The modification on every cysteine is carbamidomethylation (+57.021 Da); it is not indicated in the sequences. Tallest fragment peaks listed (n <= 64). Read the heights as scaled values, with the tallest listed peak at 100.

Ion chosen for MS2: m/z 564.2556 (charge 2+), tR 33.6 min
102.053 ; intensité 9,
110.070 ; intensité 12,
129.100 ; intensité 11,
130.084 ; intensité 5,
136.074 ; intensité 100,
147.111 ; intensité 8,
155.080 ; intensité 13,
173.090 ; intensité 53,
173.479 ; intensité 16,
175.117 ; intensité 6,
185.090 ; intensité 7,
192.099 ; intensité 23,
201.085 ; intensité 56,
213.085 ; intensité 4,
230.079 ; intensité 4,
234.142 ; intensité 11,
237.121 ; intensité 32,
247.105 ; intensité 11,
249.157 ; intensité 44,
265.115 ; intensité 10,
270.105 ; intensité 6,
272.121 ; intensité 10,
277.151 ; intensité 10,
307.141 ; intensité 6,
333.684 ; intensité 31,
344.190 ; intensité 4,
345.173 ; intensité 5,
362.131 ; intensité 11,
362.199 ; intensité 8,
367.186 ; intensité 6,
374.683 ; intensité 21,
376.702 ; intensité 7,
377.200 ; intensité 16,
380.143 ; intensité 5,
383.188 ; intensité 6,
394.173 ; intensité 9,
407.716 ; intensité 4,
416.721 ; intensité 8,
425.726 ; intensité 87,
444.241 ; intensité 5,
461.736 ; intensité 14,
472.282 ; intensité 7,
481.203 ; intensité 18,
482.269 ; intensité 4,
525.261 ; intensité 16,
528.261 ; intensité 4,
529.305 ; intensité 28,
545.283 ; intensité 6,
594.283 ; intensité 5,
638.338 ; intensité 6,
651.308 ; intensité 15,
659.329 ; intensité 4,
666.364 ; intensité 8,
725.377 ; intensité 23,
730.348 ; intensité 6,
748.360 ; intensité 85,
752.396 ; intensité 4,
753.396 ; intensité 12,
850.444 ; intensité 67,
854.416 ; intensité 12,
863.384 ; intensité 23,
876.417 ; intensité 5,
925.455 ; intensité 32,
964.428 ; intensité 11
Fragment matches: 147.11 = y1 +K | 307.14 = y2 +C | 394.17 = y3 +S | 481.20 = y4 +S | 594.28 = y5 +L | 651.31 = y6 +G | 748.36 = y7 +P | 374.68 = y7(2+) | 863.38 = y8 +D | 964.43 = y9 +T | 265.12 = b2 +YT | 380.14 = b3 +D | 129.10 = y1-H2O | 130.08 = y1-NH3 | 730.35 = y7-H2O | 247.11 = b2-H2O | 362.13 = b3-H2O | 237.12 = a2 | 270.11 = int. DPG | 345.17 = int. GLSS | 383.19 = int. DPGL | 136.07 = imm. Y
Proposed sequence: YTDPGLSSCK [99%]
Intensity explained: 37%
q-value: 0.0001
Measured neutral mass: 1126.497 Da
Order not shown by the fragments: none
Further peaks fit a co-eluting peptide: AEAESLYQSK/2 at m/z 563.28, with 201.09 = b2 | 234.14 = y2 | 272.12 = b3 | 362.20 = y3 | 525.26 = y4 | 725.38 = y6 | 854.42 = y7 | 925.46 = y8

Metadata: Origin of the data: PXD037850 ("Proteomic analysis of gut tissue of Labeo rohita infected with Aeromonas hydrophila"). Source organism: Labeo rohita. Experimental condition: material: intestine tissue; treatment: vehicle (PBS injection); time: 48 hours post infection. Digest: trypsin. For these measurements the instrument was Orbitrap Fusion and fragmentation was done by HCD.